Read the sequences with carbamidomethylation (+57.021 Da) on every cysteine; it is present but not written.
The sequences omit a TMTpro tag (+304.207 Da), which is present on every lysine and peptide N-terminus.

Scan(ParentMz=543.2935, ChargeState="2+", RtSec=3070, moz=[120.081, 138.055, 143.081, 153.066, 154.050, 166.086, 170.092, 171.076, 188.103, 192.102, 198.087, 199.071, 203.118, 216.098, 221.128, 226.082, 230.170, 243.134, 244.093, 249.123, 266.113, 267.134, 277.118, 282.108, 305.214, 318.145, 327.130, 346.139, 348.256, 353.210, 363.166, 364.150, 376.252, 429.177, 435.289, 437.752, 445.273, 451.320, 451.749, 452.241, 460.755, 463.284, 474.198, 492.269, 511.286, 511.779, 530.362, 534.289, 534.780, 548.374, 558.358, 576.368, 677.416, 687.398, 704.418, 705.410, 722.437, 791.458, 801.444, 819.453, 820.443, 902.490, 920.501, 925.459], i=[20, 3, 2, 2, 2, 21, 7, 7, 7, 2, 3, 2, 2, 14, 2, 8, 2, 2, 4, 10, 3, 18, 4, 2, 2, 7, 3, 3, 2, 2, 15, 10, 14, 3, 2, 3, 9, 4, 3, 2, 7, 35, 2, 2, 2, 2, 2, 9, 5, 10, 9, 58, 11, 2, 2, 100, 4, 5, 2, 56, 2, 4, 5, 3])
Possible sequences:
#1 ASLENTF (prob. 99%)
Modifications: only the fixed ones; Elemental formula: C42[13C]7H77N9[15N]2O16; Theoretical neutral mass: 1084.5725 Da; Intensity explained: 83%; Protein's organism: Mus musculus; Precursor neutral mass: 1084.572 Da; Residues the ladder does not order: none
Labelled peaks:
ion	m/z
imm(F)	120.081
y1	166.086
NT-CO internal	188.103
NT-H2O internal	198.087
NT internal	216.098
EN-H2O internal	226.082
LE internal	243.134
EN internal	244.093
y2-H2O	249.123
y2	267.134
whole tag	305.214
a1	348.256
y3-H2O	363.166
y3-NH3	364.150
b1	376.252
a2	435.289
b2-H2O	445.273
b2	463.284
prec-H2O++	534.289
prec-NH3++	534.780
a3	548.374
b3-H2O	558.358
b3	576.368
a4	677.416
b4-H2O	687.398
b4	705.410
a5	791.458
b5-H2O	801.444
b5	819.453
b6-H2O	902.490
b6	920.501

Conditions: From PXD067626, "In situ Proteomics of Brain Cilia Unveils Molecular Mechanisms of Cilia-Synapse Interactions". The origin of the sample is Mus musculus. Peptides were produced with trypsin as the protease. Peptide fragmentation: HCD.